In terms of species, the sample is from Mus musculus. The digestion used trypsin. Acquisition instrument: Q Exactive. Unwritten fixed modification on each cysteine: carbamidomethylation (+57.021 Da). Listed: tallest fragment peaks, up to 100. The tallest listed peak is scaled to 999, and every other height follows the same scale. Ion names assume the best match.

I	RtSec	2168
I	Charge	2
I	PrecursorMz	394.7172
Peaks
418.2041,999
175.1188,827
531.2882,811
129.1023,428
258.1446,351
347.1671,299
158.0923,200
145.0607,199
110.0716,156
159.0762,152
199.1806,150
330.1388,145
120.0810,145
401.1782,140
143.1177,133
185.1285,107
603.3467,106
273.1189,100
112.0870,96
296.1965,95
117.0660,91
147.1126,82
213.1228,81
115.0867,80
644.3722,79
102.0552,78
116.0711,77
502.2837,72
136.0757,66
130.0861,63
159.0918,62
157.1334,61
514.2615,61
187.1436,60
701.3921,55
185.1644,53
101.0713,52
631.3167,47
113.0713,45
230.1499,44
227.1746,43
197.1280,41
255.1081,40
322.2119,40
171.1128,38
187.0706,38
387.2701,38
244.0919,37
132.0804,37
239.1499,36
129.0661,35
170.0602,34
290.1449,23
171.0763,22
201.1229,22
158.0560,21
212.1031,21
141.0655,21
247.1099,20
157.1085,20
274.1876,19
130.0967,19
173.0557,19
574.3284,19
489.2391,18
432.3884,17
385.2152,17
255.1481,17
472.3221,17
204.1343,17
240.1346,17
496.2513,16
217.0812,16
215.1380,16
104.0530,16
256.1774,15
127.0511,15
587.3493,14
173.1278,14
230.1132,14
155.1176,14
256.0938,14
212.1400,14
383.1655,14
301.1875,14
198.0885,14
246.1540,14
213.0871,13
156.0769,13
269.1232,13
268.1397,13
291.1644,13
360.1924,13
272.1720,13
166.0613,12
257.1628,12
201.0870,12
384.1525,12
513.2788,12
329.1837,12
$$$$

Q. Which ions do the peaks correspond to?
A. AG-CO internal = 101.0713, imm. R-NH3 = 112.0870, a2 = 117.0660, b2-H2O = 127.0511, AG internal = 129.0661, GL-CO internal = 143.1177, b2 = 145.0607, y1-H2O = 157.1085, LA-CO internal = 157.1334, y1-NH3 = 158.0923, GL internal = 171.1128, GD internal = 173.0557, y1 = 175.1188, LA internal = 185.1285, LL-CO internal = 199.1806, LL internal = 227.1746, a3 = 230.1499, b3-H2O = 240.1346, AGD internal = 244.0919, b3 = 258.1446, y2-NH3 = 273.1189, y2 = 290.1449, y3-NH3 = 330.1388, y3 = 347.1671, y4-NH3 = 401.1782, y4 = 418.2041, y5-H2O = 513.2788, y5-NH3 = 514.2615, y5 = 531.2882, y6 = 644.3722, y7 = 701.3921

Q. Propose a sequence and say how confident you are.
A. SGLLAGDR - 99%

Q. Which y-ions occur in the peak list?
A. y1, y2, y3, y4, y5, y6 and y7.

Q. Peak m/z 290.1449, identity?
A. m/z 290.1449 is due to y2, that is, the last 2 residues (DR), charge 1+.